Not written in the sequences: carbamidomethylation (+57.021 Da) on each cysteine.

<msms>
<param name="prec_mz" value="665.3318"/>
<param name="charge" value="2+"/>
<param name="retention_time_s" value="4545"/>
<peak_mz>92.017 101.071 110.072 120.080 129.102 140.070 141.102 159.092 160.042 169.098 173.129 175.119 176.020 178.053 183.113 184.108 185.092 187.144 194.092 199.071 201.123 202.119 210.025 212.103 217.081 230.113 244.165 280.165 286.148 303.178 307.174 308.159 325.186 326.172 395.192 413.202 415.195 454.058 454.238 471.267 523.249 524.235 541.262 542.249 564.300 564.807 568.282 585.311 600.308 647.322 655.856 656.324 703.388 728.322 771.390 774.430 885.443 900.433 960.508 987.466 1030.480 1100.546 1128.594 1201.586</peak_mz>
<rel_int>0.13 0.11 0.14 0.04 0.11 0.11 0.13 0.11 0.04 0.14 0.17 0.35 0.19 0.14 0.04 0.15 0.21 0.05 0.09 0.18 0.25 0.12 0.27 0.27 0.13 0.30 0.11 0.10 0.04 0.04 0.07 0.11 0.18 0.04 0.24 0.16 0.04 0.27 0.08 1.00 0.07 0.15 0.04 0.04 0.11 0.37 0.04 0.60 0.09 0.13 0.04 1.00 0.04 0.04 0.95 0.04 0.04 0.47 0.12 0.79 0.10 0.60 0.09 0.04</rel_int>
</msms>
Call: QTLSEWNPAQR
Confidence: 0.99
Alternative assignments: n/a
Molecular formula: C57H88N18O19; Error: +1.3 ppm; Share of listed intensity explained: 68%; Bond coverage: 9 of 10; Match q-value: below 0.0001; From protein: Pyoverdine synthetase D (pvdD, Q9I182); Protein's organism: Pseudomonas aeruginosa
Annotation:
- a1, 101.07
- int. PA-CO, 141.10
- immonium W, 159.09
- int. PA, 169.10
- int. LS-CO, 173.13
- y1, 175.12
- int. LS-H2O, 183.11
- int. SE-H2O, 199.07
- int. LS, 201.12
- a2, 202.12
- b2-H2O, 212.10
- int. SE, 217.08
- b2, 230.11
- y2-NH3, 286.15
- y2, 303.18
- b3-H2O, 325.19
- b3-NH3, 326.17
- b4-NH3, 413.20
- y4-NH3, 454.24
- y4, 471.27
- b5-H2O, 541.26
- b5-NH3, 542.25
- y5-NH3, 568.28
- y5, 585.31
- p-H2O^2, 656.32
- b6-NH3, 728.32
- y6, 771.39
- y7, 900.43
- y8, 987.47
- y9, 1100.55
- y10, 1201.59

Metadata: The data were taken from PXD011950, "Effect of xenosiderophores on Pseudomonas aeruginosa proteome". The material is from Pseudomonas aeruginosa PAO1. The sample: strain: PAO1; material: cell lysate; medium: iron-starvation medium. The proteins had been digested by trypsin. Tandem mass spectra were obtained on Q Exactive.